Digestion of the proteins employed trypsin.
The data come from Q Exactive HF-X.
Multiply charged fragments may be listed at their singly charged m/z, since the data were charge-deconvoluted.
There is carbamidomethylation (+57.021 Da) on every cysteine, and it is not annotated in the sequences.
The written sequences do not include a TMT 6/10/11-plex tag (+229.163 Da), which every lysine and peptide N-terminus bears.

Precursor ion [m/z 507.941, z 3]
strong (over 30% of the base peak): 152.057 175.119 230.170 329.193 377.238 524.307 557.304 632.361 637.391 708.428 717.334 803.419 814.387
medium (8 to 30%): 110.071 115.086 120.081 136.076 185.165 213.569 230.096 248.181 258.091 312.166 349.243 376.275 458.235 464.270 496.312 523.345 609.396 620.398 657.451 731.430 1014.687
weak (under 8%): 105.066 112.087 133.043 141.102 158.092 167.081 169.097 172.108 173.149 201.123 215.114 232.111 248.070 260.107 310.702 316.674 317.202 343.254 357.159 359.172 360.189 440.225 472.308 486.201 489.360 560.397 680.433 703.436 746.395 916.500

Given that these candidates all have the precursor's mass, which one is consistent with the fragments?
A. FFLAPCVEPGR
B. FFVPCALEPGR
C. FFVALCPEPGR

It's A: FFLAPCVEPGR. b and y ions matched in the spectrum: 11 for A, 5 for B and 5 for C.

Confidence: secure
Fragment assignments: imm(R-NH3) (112.09), imm(F) (120.08), imm(C(cam)) (133.04), int AP-CO (141.10), y1-NH3+ (158.09), int AP (169.10), y1+ (175.12), y2-NH3+ (215.11), int PC-CO (230.10), tag ion (230.17), int CV-CO (232.11), int PC (258.09), int CV (260.11), y3-NH3+ (312.17), y3+ (329.19), a1+ (349.24), int PCV (357.16), y6++ (359.17), b1+ (377.24), y4-H2O+ (440.23), y4+ (458.24), int PCVE (486.20), a2+ (496.31), b2+ (524.31), y5+ (557.30), a3+ (609.40), b3+ (637.39), a4+ (680.43), b4+ (708.43), y6+ (717.33), y7+ (814.39)